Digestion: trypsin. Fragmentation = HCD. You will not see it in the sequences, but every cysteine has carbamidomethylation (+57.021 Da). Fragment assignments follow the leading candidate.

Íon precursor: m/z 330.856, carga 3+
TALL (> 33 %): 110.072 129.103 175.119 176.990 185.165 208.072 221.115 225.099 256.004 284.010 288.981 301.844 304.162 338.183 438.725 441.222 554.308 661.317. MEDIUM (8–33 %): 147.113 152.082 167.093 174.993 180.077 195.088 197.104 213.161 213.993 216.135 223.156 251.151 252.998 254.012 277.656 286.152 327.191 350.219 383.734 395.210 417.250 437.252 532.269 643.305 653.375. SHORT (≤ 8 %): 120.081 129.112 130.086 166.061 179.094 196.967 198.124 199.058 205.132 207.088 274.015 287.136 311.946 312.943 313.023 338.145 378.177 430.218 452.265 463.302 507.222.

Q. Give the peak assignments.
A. 175.119 -> y1+, 304.162 -> y2+, 441.222 -> y3+, 221.115 -> y3++, 554.308 -> y4+, 277.656 -> y4++, 653.375 -> y5+, 327.191 -> y5++, 383.734 -> y6++, 225.099 -> b2+, 338.183 -> b3+, 437.252 -> b4+, 286.152 -> y2-H2O+, 287.136 -> y2-NH3+, 207.088 -> b2-H2O+, 197.104 -> a2+, 185.165 -> int. LV-CO, 213.161 -> int. LV, 223.156 -> int. LH-CO, 251.151 -> int. LH, 350.219 -> int. VLH, 463.302 -> int. LVLH, 110.072 -> immonium H

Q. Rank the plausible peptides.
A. HSLVLHQ[Deamidated]R - secure, 98%